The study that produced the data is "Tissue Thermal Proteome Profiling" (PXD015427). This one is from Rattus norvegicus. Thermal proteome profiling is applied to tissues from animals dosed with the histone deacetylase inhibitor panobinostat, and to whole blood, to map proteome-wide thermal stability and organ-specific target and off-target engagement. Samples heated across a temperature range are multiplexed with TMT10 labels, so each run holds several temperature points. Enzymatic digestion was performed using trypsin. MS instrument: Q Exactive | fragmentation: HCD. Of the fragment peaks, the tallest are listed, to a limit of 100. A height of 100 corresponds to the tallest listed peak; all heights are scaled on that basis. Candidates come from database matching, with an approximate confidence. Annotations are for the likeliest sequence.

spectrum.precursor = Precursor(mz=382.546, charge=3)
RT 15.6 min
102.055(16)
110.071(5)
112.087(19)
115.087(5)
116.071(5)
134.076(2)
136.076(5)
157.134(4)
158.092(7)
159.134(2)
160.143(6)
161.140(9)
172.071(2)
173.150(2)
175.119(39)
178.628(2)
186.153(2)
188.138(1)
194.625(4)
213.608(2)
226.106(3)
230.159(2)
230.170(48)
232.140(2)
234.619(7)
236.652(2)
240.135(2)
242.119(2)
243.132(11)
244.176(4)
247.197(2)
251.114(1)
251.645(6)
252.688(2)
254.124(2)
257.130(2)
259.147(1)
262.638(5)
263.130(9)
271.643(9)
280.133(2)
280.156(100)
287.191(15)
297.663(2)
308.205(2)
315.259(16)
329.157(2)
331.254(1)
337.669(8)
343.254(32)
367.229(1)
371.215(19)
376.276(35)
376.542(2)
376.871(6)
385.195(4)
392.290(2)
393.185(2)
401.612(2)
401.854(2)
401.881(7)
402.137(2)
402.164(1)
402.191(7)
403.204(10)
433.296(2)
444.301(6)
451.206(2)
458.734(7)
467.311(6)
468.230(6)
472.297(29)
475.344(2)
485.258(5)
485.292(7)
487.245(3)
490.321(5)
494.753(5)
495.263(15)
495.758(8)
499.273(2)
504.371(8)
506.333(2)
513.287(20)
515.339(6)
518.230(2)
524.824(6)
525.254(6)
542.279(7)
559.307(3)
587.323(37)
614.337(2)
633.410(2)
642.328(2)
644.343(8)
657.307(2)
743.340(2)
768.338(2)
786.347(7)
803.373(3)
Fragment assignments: immonium E at 102.055; immonium R-NH3 at 112.087; y1-NH3 at 158.092; GN internal at 172.071; y1 at 175.119; y3 2+ at 194.625; intact tag at 230.170; y4-NH3 2+ at 243.132; y4 2+ at 251.645; y5-NH3 2+ at 271.643; y5 2+ at 280.156; a1 at 315.259; y6-NH3 2+ at 329.157; y6 2+ at 337.669; b1 at 343.254; y3-NH3 at 371.215; precursor-H2O 3+ at 376.542; precursor-NH3 3+ at 376.871; GNGR internal at 385.195; y7-H2O 2+ at 393.185; y7 2+ at 402.191; a2 at 444.301; b2 at 472.297; y4-NH3 at 485.258; y5-NH3 at 542.279; y5 at 559.307; b3 at 587.323; b4 at 644.343; y6-NH3 at 657.307; y7-NH3 at 786.347; y7 at 803.373
Best hit: [+229.1629]-IEDGNGRR, 0.99
Molecular formula: C43[13C]4H81N16[15N]O16; Share of listed intensity explained: 60%; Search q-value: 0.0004; Protein: Adaptin ear-binding coat-associated protein 2 (Necap2, Q6P756); Protein positions: 95-102; Measured neutral mass: 1144.616 Da; Stretches of unproven order: G6-R7